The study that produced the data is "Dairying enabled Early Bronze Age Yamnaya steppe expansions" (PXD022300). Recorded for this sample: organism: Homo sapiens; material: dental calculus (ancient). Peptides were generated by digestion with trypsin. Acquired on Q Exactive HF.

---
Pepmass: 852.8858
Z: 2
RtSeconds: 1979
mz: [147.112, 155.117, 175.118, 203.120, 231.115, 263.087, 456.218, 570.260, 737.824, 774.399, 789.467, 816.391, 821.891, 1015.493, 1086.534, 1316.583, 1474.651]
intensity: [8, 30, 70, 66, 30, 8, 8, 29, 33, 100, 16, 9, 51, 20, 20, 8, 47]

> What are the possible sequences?
1. VMSADDAAQFVNHGDK (prob. 99%)

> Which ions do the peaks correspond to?
y1+ +K (147.112); y4+ +HGD (456.218); y5+ +N (570.260); y7+ +FV (816.391); y9+ +AQ (1015.493); y10+ +A (1086.534); y12+ +DD (1316.583); y14+ +SA (1474.651); y14++ (737.824); b2+ +VM (231.115); a2+ (203.120)